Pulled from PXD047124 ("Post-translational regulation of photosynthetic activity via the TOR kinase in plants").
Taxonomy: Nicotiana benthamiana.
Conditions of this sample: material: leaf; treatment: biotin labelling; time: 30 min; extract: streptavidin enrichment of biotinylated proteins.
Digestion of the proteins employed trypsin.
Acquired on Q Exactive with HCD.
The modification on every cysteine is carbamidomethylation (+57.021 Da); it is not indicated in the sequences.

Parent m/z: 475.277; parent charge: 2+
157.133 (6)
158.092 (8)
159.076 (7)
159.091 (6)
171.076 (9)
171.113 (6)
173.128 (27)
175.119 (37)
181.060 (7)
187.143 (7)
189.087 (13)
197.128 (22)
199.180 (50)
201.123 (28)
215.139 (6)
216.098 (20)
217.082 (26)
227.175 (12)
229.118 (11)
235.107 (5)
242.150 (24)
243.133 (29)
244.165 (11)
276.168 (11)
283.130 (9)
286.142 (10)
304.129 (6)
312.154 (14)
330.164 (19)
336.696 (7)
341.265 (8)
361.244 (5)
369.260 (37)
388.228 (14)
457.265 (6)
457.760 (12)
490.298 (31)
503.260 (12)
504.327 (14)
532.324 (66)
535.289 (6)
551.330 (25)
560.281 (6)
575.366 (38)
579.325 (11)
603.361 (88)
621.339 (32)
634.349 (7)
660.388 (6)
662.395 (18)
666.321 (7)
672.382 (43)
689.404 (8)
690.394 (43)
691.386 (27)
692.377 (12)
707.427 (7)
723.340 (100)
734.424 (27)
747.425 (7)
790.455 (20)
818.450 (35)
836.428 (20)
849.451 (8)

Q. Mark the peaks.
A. b3 +RVI 369.260, b4 +Y 532.324, b5 +A 603.361, b6 +S 690.394, b7 +Q 818.450, y2-H2O 242.150, y2-NH3 243.133, y3-NH3 330.164, b6-H2O 672.382, b6-H2O++ 336.696, a3 341.265, a4 504.327, a5 575.366, a6 662.395, a7 790.455

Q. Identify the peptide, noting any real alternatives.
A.
* RVIYASQL, high